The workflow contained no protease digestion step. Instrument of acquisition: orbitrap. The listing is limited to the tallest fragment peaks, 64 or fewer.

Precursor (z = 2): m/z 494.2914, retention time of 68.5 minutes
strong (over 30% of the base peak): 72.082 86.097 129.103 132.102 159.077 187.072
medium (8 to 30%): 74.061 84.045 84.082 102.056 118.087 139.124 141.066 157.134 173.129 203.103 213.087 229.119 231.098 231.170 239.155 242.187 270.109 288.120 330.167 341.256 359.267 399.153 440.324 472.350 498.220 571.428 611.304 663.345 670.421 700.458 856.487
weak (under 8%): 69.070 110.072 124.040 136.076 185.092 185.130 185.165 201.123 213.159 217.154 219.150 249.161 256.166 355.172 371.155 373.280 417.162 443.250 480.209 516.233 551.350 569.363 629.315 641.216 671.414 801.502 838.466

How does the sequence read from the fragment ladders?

Precursor: m/z 494.2914; charge: 2+; neutral mass: 986.568 Da.

y ladder as read from the C-terminus, with water plus a proton (19.018) as the base:
y1 132.102: +113.084 = L/I
y2 231.170: +99.068 = V
y3 359.267: +128.097 = K
y4 472.350: +113.083 = L/I
y5 571.428: +99.078 = V
y6 700.458: +129.030 = E
y7 801.502: +101.044 = T
What is left from the last y ion to MH+: 186.07 = a gap, perhaps W, or A + D, or E + G

We read the b series from the N-terminus, starting from a proton (1.007):
b? 187.072: +186.065 = a gap, perhaps W, or A + D, or E + G
b? 288.120: +101.048 = T
b? 417.162: +129.042 = E
b? 516.233: +99.071 = V
b? 629.315: +113.082 = L/I
b? 856.487: +227.172 = a gap, perhaps K + V
Step from the final b ion to the whole peptide (MH+ - H2O): 113.08 = L/I

Partial sequence: [186.065 Da]TEVLKVL. L is written for L/I.

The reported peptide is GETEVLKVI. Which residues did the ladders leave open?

186.065: GE, 186.064 by calculation
Its calculated mass is 986.565 Da, and the precursor gives 986.568.

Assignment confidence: high
Marked peaks:
ion	m/z
imm L/I	86.097
imm V	72.082
y1	132.102
b2	187.072
a2	159.077
LK internal	242.187
ET internal	231.098
y3	359.267
TEV internal	330.167
imm T	74.061
y3-H2O	341.256
VLKV internal	440.324
y2	231.170
y4	472.350
ET-CO internal	203.103
y5	571.428
b3	288.120
imm K-NH3	84.082
b5-H2O	498.220
b8	856.487
imm E	102.056
b4-H2O	399.153
b6-H2O	611.304
b3-H2O	270.109
ET-H2O internal	213.087
imm E-H2O	84.045
y6	700.458
EV internal	229.119
EV-CO internal	201.123
b5	516.233
b4	417.162
TEVL internal	443.250
y7	801.502
b6	629.315
b8-H2O	838.466
y2-H2O	213.159